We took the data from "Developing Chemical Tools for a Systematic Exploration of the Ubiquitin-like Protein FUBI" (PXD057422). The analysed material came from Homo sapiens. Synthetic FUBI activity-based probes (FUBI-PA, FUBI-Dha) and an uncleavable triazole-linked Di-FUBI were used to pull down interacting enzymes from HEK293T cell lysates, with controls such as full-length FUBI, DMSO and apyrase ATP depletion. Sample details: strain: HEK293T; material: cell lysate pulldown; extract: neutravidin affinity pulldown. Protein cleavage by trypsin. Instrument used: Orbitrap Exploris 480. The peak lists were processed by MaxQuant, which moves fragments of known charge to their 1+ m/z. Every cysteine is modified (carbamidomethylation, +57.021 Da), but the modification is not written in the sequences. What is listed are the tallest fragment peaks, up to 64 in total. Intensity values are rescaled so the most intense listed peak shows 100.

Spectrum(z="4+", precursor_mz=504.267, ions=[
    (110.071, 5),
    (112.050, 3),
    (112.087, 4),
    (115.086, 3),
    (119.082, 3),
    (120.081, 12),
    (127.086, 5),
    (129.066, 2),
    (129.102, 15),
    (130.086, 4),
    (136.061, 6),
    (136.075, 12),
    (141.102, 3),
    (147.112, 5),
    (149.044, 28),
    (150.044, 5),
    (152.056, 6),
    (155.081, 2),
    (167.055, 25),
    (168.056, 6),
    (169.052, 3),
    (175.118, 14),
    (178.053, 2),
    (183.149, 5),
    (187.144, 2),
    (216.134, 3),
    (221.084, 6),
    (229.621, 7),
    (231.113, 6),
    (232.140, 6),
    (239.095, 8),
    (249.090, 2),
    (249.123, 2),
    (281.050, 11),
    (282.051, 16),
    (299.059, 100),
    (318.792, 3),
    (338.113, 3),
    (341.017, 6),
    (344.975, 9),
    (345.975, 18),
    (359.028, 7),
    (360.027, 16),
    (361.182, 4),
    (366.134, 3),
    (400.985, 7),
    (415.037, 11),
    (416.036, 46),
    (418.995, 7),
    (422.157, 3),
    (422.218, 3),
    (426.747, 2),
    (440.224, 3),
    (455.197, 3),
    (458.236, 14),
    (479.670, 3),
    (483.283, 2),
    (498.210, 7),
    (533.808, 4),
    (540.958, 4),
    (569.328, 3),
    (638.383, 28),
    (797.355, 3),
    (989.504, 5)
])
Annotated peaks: y_5 at 638.38, y_1 at 175.12, imm. F at 120.08, imm. H at 110.07, imm. R-NH3 at 112.09, y_9^2+ at 533.81, y_10^2+ at 569.33, y_7^2+ at 426.75, y_8^2+ at 483.28, a_2 at 249.12
Proposed peptide: EFTQQN[Deamidated]KATLVDHGIRR (50%) / EFTQQ[Deamidated]NKATLVDHGIRR (10%) / EFTQ[Deamidated]QNKATLVDHGIRR (10%)
Measured neutral mass: 2013.039 Da